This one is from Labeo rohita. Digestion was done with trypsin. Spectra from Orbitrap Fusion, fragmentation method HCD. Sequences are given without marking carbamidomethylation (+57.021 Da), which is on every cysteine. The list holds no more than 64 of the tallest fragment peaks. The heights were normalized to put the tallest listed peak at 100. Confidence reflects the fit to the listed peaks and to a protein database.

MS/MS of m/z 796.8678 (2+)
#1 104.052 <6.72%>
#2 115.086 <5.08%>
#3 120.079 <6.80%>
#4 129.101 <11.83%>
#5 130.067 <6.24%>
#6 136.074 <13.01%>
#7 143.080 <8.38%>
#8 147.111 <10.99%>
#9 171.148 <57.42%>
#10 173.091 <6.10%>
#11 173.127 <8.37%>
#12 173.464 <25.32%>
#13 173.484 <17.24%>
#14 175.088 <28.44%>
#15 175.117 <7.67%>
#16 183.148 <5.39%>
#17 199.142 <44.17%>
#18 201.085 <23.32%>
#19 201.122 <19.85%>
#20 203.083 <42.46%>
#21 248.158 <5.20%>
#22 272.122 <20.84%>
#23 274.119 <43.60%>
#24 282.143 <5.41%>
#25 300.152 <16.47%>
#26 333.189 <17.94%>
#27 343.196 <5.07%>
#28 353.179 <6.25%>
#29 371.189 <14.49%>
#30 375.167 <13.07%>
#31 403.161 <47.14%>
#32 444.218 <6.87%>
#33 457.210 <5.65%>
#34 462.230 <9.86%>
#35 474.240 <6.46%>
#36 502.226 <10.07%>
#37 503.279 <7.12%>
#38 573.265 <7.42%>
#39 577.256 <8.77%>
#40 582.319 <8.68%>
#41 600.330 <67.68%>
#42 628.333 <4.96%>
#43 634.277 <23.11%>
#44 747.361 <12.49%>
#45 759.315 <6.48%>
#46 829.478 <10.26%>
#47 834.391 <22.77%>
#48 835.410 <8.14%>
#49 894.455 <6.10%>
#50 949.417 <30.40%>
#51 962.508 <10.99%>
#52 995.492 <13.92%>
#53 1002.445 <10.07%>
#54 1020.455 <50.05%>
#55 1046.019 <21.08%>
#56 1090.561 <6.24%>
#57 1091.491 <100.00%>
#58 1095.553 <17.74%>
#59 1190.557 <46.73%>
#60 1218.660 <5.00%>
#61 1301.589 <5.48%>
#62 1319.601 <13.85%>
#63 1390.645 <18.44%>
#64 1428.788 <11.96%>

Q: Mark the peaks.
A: 147.11 y1 +K, 333.19 y2 +W, 462.23 y3 +E, 577.26 y4 +D, 634.28 y5 +G, 747.36 y6 +L, 834.39 y7 +S, 949.42 y8 +D, 1020.46 y9 +A, 1091.49 y10 +A, 1190.56 y11 +V, 1319.60 y12 +E, 1390.65 y13 +A, 203.08 b2 +MA, 274.12 b3 +A, 403.16 b4 +E, 502.23 b5 +V, 573.27 b6 +A, 129.10 y1-H2O, 444.22 y3-H2O, 1002.45 y9-H2O, 1301.59 y12-H2O, 175.09 a2, 375.17 a4, 115.09 internal AA-CO, 143.08 internal AA, 173.09 internal AE-CO, 173.13 internal SL-CO, 201.09 internal AE, 201.12 internal SL, 272.12 internal AAE, 282.14 internal AEV-H2O, 300.15 internal AEV, 371.19 internal AAEV, 104.05 Imm-M

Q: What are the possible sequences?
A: MAAEVAADSLGDEWK
Confidence: near certain, 99%